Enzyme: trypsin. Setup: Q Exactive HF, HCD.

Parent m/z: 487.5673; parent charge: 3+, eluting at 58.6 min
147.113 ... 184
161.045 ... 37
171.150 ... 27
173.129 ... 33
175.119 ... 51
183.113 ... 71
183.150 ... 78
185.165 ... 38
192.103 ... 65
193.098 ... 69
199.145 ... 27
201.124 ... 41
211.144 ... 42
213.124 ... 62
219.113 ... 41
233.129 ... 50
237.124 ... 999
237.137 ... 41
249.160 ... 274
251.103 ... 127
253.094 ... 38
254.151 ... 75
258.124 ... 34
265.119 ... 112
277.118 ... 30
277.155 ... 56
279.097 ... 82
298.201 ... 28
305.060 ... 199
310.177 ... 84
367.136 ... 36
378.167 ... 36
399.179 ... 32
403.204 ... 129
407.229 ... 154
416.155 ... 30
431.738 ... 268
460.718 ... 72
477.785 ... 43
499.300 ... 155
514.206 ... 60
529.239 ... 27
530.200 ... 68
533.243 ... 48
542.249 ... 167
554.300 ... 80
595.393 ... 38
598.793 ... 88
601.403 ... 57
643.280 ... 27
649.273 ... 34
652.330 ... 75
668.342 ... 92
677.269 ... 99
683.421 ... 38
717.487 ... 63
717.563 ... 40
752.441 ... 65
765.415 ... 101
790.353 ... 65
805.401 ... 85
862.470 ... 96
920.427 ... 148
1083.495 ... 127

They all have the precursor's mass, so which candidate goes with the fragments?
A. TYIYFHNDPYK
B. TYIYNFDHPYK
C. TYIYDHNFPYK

C, that is, TYIYDHNFPYK.

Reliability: 0.99
Assignments:
147.113: y1
310.177: y2
407.229: y3
554.300: y4
668.342: y5
805.401: y6
403.204: y6++
920.427: y7
460.718: y7++
1083.495: y8
542.249: y8++
598.793: y9++
265.119: b2
533.243: y8-H2O++
237.124: a2
249.160: internal YI-CO
251.103: internal YD-CO
253.094: internal DH
277.155: internal YI
279.097: internal YD
367.136: internal DHN
399.179: internal HNF
416.155: internal YDH
514.206: internal DHNF
529.239: internal IYDH
530.200: internal YDHN